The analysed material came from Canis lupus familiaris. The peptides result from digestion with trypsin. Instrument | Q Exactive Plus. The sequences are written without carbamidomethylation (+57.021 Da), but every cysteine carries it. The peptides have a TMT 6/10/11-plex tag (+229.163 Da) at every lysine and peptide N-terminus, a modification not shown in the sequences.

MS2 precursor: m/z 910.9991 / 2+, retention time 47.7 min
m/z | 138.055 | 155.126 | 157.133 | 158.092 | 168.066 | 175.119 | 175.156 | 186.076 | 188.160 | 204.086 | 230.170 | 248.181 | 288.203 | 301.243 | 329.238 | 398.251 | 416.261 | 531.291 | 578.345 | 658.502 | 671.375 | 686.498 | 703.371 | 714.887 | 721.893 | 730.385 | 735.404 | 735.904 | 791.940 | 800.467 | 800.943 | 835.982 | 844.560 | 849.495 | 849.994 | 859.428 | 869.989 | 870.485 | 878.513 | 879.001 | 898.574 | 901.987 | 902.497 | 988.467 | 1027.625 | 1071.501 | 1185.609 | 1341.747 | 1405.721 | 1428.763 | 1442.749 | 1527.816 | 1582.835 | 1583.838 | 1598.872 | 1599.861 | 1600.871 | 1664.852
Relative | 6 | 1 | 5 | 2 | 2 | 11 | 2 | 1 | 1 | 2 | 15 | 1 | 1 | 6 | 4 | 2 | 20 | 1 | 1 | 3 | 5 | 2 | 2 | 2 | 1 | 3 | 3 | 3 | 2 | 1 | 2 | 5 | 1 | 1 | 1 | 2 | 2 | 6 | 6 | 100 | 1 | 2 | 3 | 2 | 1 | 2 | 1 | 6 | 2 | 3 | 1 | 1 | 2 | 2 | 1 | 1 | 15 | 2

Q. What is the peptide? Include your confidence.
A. VKM(+15.99)EEQADQIR, confident

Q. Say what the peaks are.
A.
- y1 +R, 175.119
- y2 +I, 288.203
- y3 +Q, 416.261
- y4 +D, 531.291
- y6 +QA, 730.385
- y7 +E, 859.428
- y8 +E, 988.467
- b1 +V, 329.238
- b2 +K, 686.498
- b8(2+), 703.371
- y1-NH3, 158.092
- y3-H2O, 398.251
- y9-CH4SO, 1071.501
- y10-CH4SO, 1428.763
- b4-CH4SO, 898.574
- b8-CH4SO, 1341.747
- a1, 301.243
- a2, 658.502
- precursor-CH4SO(2+), 879.001
- precursor-H2O(2+), 901.987
- precursor-NH3(2+), 902.497
- whole tag, 230.170

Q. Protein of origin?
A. Apolipoprotein E (APOE, P18649), residues 265 to 275; the same sequence is also encoded elsewhere (other genes: 4).

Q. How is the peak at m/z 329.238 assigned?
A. You are looking at b1 at m/z 329.238, which corresponds to the first residue (V), charge 1+.

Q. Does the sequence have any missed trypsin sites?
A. n = 1; after K2.

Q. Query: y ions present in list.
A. y1, y2, y3, y4, y6, y7 and y8.